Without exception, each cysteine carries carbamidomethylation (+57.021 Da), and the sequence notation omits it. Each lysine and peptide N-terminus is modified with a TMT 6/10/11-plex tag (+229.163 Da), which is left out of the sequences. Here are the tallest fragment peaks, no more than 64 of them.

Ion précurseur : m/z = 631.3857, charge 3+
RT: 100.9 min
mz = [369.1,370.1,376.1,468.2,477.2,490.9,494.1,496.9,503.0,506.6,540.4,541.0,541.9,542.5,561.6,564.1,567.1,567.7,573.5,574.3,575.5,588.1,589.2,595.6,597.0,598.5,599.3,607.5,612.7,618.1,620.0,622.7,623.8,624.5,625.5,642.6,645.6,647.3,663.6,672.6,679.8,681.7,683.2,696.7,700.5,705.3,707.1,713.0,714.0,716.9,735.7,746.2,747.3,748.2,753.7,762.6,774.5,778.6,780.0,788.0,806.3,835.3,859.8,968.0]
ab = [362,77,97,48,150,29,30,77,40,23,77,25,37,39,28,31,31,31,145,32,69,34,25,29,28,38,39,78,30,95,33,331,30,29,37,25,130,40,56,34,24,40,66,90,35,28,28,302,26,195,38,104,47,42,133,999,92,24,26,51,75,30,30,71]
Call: EILGLTGVALEVVPPR
Posterior probability: 0.90
Mods: only the fixed ones
Elemental formula: C84[13C]4H151N20[15N]O24
Precursor error: +0.4 ppm
Explained intensity: 39%
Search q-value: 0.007
Measured neutral mass: 1891.135 Da
Order taken from the database: E1-V12, P14-R16
Peak assignments: [(762.6, "b13^2+"), (369.1, "y3"), (713.0, "b12^2+"), (753.7, "b13-18^2+"), (645.6, "y13-18^2+"), (370.1, "y3 13C"), (468.2, "y4")]

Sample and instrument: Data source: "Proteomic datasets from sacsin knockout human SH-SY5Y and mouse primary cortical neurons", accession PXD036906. Species: Mus musculus. Digestion enzyme: trypsin. Fragmentation was carried out by CID. The fragment scans are low resolution (about ±0.5 m/z).